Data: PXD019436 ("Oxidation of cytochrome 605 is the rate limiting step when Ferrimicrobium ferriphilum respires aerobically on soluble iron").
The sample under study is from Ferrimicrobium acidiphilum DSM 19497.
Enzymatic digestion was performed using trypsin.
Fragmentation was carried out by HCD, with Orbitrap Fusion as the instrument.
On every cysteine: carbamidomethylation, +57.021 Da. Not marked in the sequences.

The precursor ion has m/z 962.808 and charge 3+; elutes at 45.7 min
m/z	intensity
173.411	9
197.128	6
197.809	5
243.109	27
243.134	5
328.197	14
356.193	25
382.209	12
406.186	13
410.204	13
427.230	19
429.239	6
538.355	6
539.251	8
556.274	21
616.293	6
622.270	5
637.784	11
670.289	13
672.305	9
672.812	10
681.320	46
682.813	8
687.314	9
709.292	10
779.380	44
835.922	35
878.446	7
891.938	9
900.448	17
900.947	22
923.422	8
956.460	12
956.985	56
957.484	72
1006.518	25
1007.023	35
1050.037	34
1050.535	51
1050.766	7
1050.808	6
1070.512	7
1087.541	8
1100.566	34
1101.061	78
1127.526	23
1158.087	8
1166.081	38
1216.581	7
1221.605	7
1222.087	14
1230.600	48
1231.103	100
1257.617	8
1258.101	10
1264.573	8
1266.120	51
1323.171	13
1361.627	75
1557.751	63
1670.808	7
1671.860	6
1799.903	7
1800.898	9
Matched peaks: 406.186 y_3, 622.270 y_5, 709.292 y_6, 923.422 y_8, 1127.526 y_10, 1264.573 y_11, 1361.627 y_12, 681.320 y_12²⁺, 1557.751 y_14, 779.380 y_14²⁺, 835.922 y_15²⁺, 900.448 y_16²⁺, 956.985 y_17²⁺, 1006.518 y_18²⁺, 1050.037 y_19²⁺, 1100.566 y_20²⁺, 1166.081 y_21²⁺, 1230.600 y_22²⁺, 1266.120 y_23²⁺, 243.109 b_3, 356.193 b_4, 427.230 b_5, 556.274 b_6, 687.314 b_7, 1087.541 b_11, 1216.581 b_12, 672.305 y_12-H2O²⁺, 672.812 y_12-NH3²⁺, 891.938 y_16-NH3²⁺, 1221.605 y_22-H2O²⁺, 1222.087 y_22-NH3²⁺, 1257.617 y_23-NH3²⁺, 410.204 b_5-NH3, 539.251 b_6-NH3, 670.289 b_7-NH3, 956.460 b_10-H2O, 328.197 a_4, 197.128 internal PV, 243.134 internal LE, 429.239 internal SVLE, 900.947 y_16²⁺ iso1, 957.484 y_17²⁺ iso1, 1007.023 y_18²⁺ iso1, 1050.535 y_19²⁺ iso1, 1101.061 y_20²⁺ iso1, 1231.103 y_22²⁺ iso1
Peptide: GANLAEMTSVLELPVPHGFTISTDACR
Reliability: 99%
Alternative assignments: -
Elemental formula: C124H200N34O41S2
Theoretical neutral mass: 2885.4052 Da
Bond coverage: 18 of 26
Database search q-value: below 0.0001
Protein: Pyruvate, phosphate dikinase (ppdK, A0A0D8FS54)
Position in protein: 26-52
Protein's organism: Ferrimicrobium acidiphilum
Measured neutral mass: 2885.402 Da
Order not fixed by the main ion series: G1-N3, P14-V15, G18-F19, T20-I21, T23-D24, A25-R27